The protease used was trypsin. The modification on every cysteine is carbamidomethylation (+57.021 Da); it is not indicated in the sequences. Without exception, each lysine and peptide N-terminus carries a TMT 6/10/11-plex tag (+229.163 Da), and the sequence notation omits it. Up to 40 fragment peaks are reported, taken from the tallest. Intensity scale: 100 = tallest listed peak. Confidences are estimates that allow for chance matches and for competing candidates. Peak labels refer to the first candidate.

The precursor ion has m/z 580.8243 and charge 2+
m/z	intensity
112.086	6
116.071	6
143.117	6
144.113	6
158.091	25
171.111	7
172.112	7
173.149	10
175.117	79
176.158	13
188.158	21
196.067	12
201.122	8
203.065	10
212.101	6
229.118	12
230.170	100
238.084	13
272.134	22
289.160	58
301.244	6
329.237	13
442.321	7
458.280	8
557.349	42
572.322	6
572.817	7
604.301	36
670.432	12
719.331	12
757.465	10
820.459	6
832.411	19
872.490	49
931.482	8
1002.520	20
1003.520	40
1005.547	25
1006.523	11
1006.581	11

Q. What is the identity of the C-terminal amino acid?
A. R = arginine.

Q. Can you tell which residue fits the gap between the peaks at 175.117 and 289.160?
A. The separation is 114.043, consistent with asparagine (N) at residue mass 114.043.

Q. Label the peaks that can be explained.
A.
y1	175.117
y2	289.160
y5	604.301
y6	719.331
y7	832.411
b1	329.237
b2	442.321
b3	557.349
b4	670.432
b5	757.465
b6	872.490
y1-NH3	158.091
y2-NH3	272.134
a1	301.244
int(LS)	201.122
int(SD)	203.065
int(LD)	229.118
immonium R-NH3	112.086
cleaved tag	230.170

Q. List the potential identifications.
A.
* VLDLSDNR 99%